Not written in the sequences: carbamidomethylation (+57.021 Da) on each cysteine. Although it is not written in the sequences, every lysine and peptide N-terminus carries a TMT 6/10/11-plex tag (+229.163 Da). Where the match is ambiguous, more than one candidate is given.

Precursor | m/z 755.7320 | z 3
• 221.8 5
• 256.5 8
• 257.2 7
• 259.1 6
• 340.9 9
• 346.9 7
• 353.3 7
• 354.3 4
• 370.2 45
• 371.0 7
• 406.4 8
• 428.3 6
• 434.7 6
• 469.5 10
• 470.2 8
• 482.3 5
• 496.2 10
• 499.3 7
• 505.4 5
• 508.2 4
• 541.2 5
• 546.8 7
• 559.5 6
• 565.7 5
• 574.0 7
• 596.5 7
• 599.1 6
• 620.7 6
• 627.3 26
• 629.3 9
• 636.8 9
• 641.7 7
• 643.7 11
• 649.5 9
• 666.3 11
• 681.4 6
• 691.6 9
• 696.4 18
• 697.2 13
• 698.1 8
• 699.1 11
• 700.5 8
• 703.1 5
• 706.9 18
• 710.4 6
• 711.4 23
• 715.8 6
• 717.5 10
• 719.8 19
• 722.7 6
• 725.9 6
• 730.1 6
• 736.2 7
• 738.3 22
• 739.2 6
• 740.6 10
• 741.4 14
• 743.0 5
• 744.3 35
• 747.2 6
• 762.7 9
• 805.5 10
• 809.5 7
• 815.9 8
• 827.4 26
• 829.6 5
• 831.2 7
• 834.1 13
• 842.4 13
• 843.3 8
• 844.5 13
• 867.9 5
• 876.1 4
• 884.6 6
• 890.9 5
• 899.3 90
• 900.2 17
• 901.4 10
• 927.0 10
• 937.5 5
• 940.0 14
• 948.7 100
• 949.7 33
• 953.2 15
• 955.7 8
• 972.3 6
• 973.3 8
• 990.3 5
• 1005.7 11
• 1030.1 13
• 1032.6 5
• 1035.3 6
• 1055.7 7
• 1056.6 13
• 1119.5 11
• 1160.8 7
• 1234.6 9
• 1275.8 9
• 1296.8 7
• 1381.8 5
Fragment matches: 257.2 (y2), 370.2 (y3), 696.4 (y6), 827.4 (y7), 1119.5 (y9), 1234.6 (y10), 691.6 (y11++), 627.3 (b4), 884.6 (b7), 1275.8 (b10), 842.4 (b13++), 899.3 (b14++), 948.7 (b15++), 629.3 (b10-H2O++), 719.8 (y12++ or b11++), 371.0 (y3 isotope)
Interpretation: IQGVLSGFDEYMNLVLTH - near certain
Modified residues: only the fixed ones
Chemical formula: C100[13C]4H162N23[15N]O30S
Calculated monoisotopic mass: 2264.1714 Da
Matched intensity: 35%
Backbone bonds with an ion: 11 of 17
Source protein: Small nuclear ribonucleoprotein E (PAPYR_3546, A0ABQ8US44)
Location: 30-47
Taxon: Paratrimastix pyriformis
Neutral mass: 2264.174 Da
Specificity: one end was not made by the enzyme
Order not shown by the fragments: I1-V4, L5-G7, T17-H18

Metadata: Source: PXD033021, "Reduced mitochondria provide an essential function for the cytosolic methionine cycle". The sample comes from Paratrimastix pyriformis. The sample: material: cells; tmt channels: differential centrifugation subcellular fractions (LOPIT). The peptides come from proteins digested with trypsin. MS2 spectra: CID, acquired on Orbitrap Fusion. Fragment m/z values are accurate only to about 0.5.